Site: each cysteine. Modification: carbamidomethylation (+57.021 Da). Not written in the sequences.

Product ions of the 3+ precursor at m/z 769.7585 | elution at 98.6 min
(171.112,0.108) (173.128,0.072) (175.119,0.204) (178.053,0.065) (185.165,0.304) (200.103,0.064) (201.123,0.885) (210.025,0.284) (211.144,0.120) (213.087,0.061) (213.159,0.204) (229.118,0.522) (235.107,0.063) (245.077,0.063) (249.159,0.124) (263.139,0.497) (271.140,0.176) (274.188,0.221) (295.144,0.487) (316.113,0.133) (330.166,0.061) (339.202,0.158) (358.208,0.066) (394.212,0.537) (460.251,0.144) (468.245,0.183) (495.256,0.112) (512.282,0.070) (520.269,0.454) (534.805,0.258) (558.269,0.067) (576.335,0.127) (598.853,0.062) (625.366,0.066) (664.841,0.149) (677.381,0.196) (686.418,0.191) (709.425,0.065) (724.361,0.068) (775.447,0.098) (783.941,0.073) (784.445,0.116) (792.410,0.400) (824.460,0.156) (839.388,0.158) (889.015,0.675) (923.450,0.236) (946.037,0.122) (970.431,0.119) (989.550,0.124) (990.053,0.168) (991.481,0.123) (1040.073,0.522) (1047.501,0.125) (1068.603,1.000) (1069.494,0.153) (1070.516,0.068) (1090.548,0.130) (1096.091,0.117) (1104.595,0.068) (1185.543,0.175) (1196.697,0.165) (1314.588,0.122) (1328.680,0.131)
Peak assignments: 175.12 y1 +R; 274.19 y2 +V; 460.25 y4 +GE; 686.42 y6 +LL; 1068.60 y10; 534.81 y10(2+); 1196.70 y11 +K; 598.85 y11(2+); 783.94 y14(2+) +QEL; 889.02 y16(2+) +PL; 946.04 y17(2+) +N; 989.55 y18(2+) +S; 1040.07 y19(2+) +T; 1104.60 y20(2+) +E; 229.12 b2 +VE; 330.17 b3 +T; 1096.09 y20-17(2+); 201.12 a2; 171.11 internal-GL; 211.14 internal-PL; 339.20 internal-PLQ; 468.25 internal-PLQE; 709.43 internal-PLQELK; 784.45 y14(2+) M+1; 990.05 y18(2+) M+1
Sequence: VETSNPLQELKPGLDLLGEVR, secure, 99%
Modified residues: none
Molecular formula: C101H171N27O34
Calculated mass: 2306.2482 Da
Matched intensity: 49%
Backbone bonds with an ion: 12 of 20
Source protein: Rab GDP dissociation inhibitor (PLOB_00019207, A0ABN8RGQ6)
Precursor neutral mass: 2306.254 Da

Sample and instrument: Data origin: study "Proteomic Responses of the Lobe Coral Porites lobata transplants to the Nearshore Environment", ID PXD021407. The material is from Porites lobata. The enzyme used for digestion was trypsin. The instrument in this experiment was Q Exactive; ions were fragmented by HCD.